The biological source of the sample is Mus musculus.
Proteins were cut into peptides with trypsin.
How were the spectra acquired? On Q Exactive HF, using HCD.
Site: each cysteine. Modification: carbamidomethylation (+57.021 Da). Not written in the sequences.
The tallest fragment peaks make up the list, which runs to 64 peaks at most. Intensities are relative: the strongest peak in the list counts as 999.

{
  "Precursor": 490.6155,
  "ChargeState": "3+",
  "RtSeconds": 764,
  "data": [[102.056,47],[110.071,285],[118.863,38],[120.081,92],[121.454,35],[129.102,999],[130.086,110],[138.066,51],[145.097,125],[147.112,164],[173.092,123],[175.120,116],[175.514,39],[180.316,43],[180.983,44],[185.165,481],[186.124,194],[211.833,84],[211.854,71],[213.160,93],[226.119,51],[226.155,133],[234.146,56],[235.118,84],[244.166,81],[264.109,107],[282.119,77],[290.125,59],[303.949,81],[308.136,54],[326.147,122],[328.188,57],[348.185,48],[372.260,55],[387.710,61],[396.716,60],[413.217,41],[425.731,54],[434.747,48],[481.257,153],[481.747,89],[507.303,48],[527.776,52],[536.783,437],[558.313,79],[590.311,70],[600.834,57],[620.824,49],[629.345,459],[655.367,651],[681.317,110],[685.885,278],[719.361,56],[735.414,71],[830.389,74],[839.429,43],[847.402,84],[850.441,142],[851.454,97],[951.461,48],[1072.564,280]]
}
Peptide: VLGKPKQEELNSK [99%]
Elemental formula: C64H112N18O21 | Calculated mass: 1468.8249 Da | Error: -0.2 ppm | Explained intensity: 49% | Bond coverage: 10 of 12 | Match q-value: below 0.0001
Assigned peaks:
147.11 y1+
234.15 y2+
348.19 y3+
590.31 y5+
719.36 y6+
847.40 y7+
1072.56 y9+
536.78 y9++
600.83 y10++
629.35 y11++
685.89 y12++
213.16 b2+
129.10 y1-H2O+
130.09 y1-NH3+
830.39 y7-NH3+
527.78 y9-H2O++
620.82 y11-NH3++
185.17 a2+
102.06 immonium E